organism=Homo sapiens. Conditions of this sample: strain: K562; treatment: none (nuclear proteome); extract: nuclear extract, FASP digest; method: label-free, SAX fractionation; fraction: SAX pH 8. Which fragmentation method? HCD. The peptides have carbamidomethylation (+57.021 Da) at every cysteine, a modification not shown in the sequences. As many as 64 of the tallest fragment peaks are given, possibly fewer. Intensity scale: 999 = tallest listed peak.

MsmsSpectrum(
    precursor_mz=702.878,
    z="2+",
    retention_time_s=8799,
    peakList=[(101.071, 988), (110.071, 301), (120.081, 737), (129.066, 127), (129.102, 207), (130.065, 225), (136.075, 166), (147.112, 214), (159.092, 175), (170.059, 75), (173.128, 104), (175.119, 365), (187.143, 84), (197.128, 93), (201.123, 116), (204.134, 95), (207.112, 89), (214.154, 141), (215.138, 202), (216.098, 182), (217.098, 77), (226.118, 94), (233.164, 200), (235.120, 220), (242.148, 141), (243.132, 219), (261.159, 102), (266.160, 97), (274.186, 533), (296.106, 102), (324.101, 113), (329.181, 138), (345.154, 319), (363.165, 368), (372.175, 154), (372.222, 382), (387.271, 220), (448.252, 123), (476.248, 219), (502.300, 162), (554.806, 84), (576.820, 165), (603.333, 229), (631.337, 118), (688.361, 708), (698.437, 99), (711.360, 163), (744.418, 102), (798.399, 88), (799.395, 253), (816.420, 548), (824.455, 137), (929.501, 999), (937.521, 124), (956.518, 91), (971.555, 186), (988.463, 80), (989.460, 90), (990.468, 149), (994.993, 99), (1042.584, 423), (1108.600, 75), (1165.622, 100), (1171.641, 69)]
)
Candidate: FSQILQGEDIVR
How sure: confident, 99%
PTMs: none
Chemical formula: C62H101N17O20
Calculated mass: 1403.7409 Da
Intensity explained: 59%
Source protein: Apoptosis inhibitor 5 (API5, Q9BZZ5)
Residues: 137-148
Measured neutral mass: 1403.741 Da
Residues whose order the peaks leave open: F1-Q3
Fragment matches: 929.501 [y8] | 101.071 [imm. Q] | 120.081 [imm. F] | 688.361 [y6] | 816.420 [y7] | 274.186 [y2] | 1042.584 [y9] | 363.165 [b3] | 175.119 [y1] | 345.154 [b3-H2O] | 799.395 [y7-NH3] | 387.271 [y3] | 476.248 [b4] | 216.098 [SQ internal] | 576.820 [y10-H2O^2] | 502.300 [y4] | 214.154 [QI-CO internal] | 242.148 [QI internal] | 329.181 [SQI internal] | 448.252 [a4] | 631.337 [y5] | 207.112 [a2] | 798.399 [y7-H2O] | 217.098 [b2-H2O]